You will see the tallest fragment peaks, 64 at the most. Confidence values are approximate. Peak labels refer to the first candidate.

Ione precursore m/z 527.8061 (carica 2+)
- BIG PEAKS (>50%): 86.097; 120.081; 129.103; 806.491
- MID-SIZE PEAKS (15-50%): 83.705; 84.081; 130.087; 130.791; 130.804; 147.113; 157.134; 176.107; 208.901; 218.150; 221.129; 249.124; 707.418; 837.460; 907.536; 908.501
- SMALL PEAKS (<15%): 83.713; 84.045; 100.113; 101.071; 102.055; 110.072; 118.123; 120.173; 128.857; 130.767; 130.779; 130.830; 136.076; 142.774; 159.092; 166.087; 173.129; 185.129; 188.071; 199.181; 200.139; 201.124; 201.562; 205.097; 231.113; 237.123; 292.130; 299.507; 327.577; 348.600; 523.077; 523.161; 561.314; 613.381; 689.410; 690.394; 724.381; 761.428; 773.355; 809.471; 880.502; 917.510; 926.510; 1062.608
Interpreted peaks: 147.11 (y1), 218.15 (y2), 707.42 (y6), 806.49 (y7), 907.54 (y8), 249.12 (b2), 561.31 (b5), 724.38 (b6), 837.46 (b7), 908.50 (b8), 129.10 (y1-H2O), 130.09 (y1-NH3), 200.14 (y2-H2O), 201.12 (y2-NH3), 690.39 (y6-NH3), 231.11 (b2-H2O), 221.13 (a2), 809.47 (a7), 880.50 (a8), 157.13 (internal LA-CO), 185.13 (internal LA), 84.08 (immonium K-NH3), 86.10 (immonium L/I), 120.08 (immonium F), 136.08 (immonium Y)
Likeliest peptide: FTVGRYLAK
Confidence: near certain
Modified residues: none; Chemical formula: C50H79N13O12; Monoisotopic mass: 1053.5971 Da; Mass error: +0.5 ppm; Explained intensity: 67%; Bonds covered: 7 of 8; From protein: Proteasome adapter and scaffold protein ECM29 (ECPAS, Q5VYK3); Residues: 758-766; Precursor neutral mass: 1053.598 Da

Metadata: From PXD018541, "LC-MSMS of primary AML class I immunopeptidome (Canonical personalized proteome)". The sample derives from Homo sapiens. The sample: material: leukemic blasts; clinical group: acute myeloid leukemia; extract: MHC class I peptides. No protease was used to prepare these peptides. Instrument for these spectra: Q Exactive HF.